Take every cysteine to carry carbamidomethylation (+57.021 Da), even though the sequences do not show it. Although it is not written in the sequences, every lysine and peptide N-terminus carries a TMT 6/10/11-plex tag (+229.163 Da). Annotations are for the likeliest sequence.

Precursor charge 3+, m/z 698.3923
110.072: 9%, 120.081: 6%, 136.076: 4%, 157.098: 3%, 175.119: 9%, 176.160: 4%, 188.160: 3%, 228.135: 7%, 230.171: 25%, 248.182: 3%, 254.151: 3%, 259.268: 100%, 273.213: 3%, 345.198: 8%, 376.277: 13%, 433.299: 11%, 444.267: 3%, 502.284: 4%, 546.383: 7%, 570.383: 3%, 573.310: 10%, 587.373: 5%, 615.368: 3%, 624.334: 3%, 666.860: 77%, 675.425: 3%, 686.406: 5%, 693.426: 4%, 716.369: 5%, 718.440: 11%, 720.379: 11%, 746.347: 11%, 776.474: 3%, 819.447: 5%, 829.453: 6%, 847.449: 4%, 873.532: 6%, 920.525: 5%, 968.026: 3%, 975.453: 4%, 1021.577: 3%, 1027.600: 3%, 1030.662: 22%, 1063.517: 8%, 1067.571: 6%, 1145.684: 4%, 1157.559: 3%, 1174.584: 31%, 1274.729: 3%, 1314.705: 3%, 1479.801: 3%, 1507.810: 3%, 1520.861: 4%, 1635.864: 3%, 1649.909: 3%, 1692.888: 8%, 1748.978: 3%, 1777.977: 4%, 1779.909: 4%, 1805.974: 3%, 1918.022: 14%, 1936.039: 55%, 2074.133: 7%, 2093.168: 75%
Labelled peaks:
m/z 175.119: y1 +R
m/z 1030.662: y7
m/z 1145.684: y8 +D
m/z 1274.729: y9 +E
m/z 1520.861: y11 +FV
m/z 1649.909: y12 +E
m/z 1748.978: y13 +V
m/z 345.198: b1 +D
m/z 444.267: b2 +V
m/z 573.310: b3 +E
m/z 720.379: b4 +F
m/z 819.447: b5 +V
m/z 1063.517: b7 +ED
m/z 1507.810: b9 +SK
m/z 1635.864: b10 +Q
m/z 1692.888: b11 +G
m/z 1805.974: b12 +I
m/z 1777.977: a12
m/z 2093.168: precursor
m/z 120.081: imm(F)
m/z 230.171: cleaved tag
Plausible peptides:
1. DVEFVEDSKQGIIR: 0.99
Mods: only the fixed ones
Molecular formula: C87[13C]8H155N21[15N]2O29
Mass error: -0.9 ppm
Matched intensity: 32%
Bond coverage: 12 of 13
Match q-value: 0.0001
Protein: Small ribosomal subunit protein uS8 (rpsH, P12879)
Species: Bacillus subtilis
Order taken from the database: S8-K9

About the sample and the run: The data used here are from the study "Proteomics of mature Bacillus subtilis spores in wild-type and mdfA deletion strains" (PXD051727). The sample was sourced from Bacillus subtilis PY79. Digestion enzyme: trypsin. Source instrument: Orbitrap Fusion.